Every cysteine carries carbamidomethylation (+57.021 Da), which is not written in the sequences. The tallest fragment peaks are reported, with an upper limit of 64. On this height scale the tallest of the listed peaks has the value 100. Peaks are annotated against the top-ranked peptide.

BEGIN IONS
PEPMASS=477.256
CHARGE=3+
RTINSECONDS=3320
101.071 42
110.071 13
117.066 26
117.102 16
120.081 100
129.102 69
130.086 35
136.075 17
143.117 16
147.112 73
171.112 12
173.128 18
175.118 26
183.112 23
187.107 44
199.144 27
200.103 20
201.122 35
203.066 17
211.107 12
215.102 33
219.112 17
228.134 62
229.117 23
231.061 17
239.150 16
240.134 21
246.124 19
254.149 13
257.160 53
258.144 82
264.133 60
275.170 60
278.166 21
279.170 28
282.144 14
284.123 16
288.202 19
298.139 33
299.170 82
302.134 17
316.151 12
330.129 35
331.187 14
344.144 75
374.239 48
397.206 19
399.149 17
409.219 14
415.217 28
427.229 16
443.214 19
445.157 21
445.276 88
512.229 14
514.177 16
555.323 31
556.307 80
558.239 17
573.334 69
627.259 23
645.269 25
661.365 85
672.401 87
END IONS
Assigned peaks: 101.07 imm(Q); 129.10 y1-H2O; 130.09 y1-NH3; 147.11 y1; 201.12 a2; 211.11 b2-H2O; 229.12 b2; 257.16 y2-H2O; 258.14 y2-NH3; 275.17 y2; 284.12 internal-VDS-H2O; 299.17 internal-VQA; 302.13 internal-VDS; 316.15 a3; 330.13 internal-DDV; 344.14 b3; 374.24 y3; 415.22 a4; 427.23 internal-QAVQ; 443.21 b4; 445.16 internal-DDVD; 445.28 y4; 556.31 y5-NH3; 558.24 b5; 573.33 y5; 627.26 b6-H2O; 645.27 b6; 672.40 y6
Rank 1: LDDVDSIVQAVQK - very strong
PTMs: none
Cleavages seen: 11 of 12
Source protein: Uncharacterized protein (PTTT1_LOCUS14250, A0A8J9S3Q2)
Order taken from the database: L1-D2

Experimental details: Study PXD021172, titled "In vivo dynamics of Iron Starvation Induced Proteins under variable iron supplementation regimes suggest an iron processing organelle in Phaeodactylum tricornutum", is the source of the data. Sample organism: Phaeodactylum tricornutum. Proteins were digested with trypsin. Mass spectrometer: Q Exactive Plus.